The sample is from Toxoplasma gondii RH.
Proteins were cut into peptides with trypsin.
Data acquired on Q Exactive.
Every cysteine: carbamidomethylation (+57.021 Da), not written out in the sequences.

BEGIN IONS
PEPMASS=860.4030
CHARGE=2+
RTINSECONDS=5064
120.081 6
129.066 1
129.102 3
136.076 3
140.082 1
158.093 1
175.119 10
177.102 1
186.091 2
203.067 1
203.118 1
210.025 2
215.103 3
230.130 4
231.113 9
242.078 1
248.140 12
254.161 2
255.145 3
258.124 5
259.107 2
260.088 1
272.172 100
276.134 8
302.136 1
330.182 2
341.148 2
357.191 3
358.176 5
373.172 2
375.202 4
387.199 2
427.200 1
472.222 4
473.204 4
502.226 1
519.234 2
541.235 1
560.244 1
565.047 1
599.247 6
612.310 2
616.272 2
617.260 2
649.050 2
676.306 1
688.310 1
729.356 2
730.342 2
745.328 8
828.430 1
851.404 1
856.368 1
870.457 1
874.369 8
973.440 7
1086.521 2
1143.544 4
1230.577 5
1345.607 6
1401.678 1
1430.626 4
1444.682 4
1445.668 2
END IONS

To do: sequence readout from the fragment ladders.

The precursor appears at m/z 860.4030 with charge 2+; its neutral mass is 1718.791 Da.

y ladder, read from the C-terminal end, beginning with water plus a proton (19.018):
y1 175.119: +156.101 = R
y2 272.172: +97.053 = P
y3 387.199: +115.027 = D
y4 502.226: +115.027 = D
y5 688.310: +186.084 = W
y6 745.328: +57.018 = G
y7 874.369: +129.041 = E
y8 973.440: +99.071 = V
y9 1086.521: +113.081 = L/I
y10 1143.544: +57.023 = G
y11 1230.577: +87.033 = S
y12 1345.607: +115.030 = D
y13 1444.682: +99.075 = V
Spacing between the final y ion and MH+: 275.12 = a gap, perhaps F + Q, or K + M(+15.99)

In the b series, reading runs from the N-terminus and begins at a proton (1.007):
b2 276.134: +275.127 = a gap, perhaps F + Q, or K + M(+15.99)
b3 375.202: +99.068 = V

The steps fix {275.127}VDSGLVEGWDDPR, where a mass stands for residues that they leave open. Leu and Ile weigh the same, so both are written L.

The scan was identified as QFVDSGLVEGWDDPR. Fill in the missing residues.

275.127 = QF (calculated 275.127)
The peptide's calculated mass is 1718.790 Da.

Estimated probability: 99%
Annotated peaks:
mz,ion
120.081,imm(F)
158.093,y1-NH3
175.119,y1
203.067,int(DS)
215.103,int(VD)
242.078,int(DSG-H2O)
248.140,a2
254.161,y2-H2O
255.145,y2-NH3
258.124,b2-H2O
259.107,b2-NH3
260.088,int(DSG)
272.172,y2
276.134,b2
302.136,int(VDS)
357.191,b3-H2O
358.176,b3-NH3
373.172,int(DSGL)
375.202,b3
387.199,y3
472.222,b4-H2O
473.204,b4-NH3
502.226,y4
616.272,b6-H2O
617.260,b6-NH3
688.310,y5
729.356,b7-H2O
730.342,b7-NH3
745.328,y6
828.430,b8-H2O
851.404,precursor-H2O++
874.369,y7
973.440,y8
1086.521,y9
1143.544,y10
1230.577,y11
1345.607,y12
1430.626,b13-H2O
1444.682,y13